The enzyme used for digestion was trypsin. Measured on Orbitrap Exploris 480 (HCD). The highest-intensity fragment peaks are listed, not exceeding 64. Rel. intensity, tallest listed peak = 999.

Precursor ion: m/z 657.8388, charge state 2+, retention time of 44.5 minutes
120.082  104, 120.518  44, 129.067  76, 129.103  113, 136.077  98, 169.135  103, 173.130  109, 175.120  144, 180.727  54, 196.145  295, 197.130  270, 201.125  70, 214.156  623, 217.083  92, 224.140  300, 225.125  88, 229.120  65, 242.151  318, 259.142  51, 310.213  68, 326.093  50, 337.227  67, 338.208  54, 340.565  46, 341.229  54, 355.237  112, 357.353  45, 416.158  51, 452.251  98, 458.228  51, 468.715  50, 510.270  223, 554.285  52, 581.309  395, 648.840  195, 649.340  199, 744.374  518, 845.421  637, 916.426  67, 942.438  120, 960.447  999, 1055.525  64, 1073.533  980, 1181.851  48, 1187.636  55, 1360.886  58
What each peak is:
175.120  y1
510.270  y4
581.309  y5
744.374  y6
845.421  y7
960.447  y8
1073.533  y9
242.151  b2
355.237  b3
259.142  y2-NH3
942.438  y8-H2O
1055.525  y9-H2O
224.140  b2-H2O
225.125  b2-NH3
337.227  b3-H2O
338.208  b3-NH3
452.251  b4-H2O
554.285  b5-NH3
214.156  a2
648.840  precursor-H2O 2+
201.125  internal ID-CO
217.083  internal DT
229.120  internal ID
120.082  imm(F)
136.077  imm(Y)
649.340  precursor-H2O 2+ iso1
Sequences that fit:
#1 QLIDTYASFTR (confidence 99%)
Monoisotopic mass: 1313.6616 Da; Explained intensity: 80%; Residues whose order the peaks leave open: Q1-L2, S8-T10